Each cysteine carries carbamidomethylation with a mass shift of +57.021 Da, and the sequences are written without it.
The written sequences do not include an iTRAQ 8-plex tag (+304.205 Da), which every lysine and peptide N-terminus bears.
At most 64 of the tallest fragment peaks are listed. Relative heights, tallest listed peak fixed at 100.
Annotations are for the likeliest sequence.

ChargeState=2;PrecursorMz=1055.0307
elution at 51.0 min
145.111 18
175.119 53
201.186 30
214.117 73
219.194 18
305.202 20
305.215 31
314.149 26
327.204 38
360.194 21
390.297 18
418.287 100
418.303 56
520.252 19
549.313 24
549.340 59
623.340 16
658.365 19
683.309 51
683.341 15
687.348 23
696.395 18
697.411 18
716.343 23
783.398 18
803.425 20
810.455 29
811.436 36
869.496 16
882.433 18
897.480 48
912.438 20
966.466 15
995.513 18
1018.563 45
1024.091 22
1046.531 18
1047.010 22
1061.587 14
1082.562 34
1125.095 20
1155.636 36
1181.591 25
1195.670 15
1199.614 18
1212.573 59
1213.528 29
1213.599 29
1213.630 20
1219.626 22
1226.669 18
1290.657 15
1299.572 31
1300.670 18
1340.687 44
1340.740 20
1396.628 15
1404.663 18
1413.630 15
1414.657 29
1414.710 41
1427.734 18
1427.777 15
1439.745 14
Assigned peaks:
  175.119 y1 +R
  520.252 y4 +VMD
  683.309 y5 +Y
  1212.573 y10
  1413.630 y12 +NS
  418.303 b1 +L
  549.340 b2 +M
  696.395 b3 +F
  810.455 b4 +N
  897.480 b5 +S
  1396.628 y12-NH3
  1181.591 b8-NH3
  390.297 a1
  1046.531 p-NH3²⁺
  305.215 tag ion
First choice: LMFNSPGFVEYVMDR
Reliability: 0.99
Chemical formula: C89[13C]7H145N22[15N]O26S2; Matched intensity: 29%; Cleavages seen: 8 of 14; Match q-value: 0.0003; Protein: 26S proteasome non-ATPase regulatory subunit 5 (PSMD5, A0ABI7X074)

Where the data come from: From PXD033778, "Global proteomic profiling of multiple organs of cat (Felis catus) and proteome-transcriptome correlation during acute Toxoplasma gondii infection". The biological source of the sample is Felis catus. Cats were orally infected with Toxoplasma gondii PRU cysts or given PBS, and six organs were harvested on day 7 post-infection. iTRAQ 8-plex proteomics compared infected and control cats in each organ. The protease here was trypsin. The peptides were measured on TripleTOF 5600.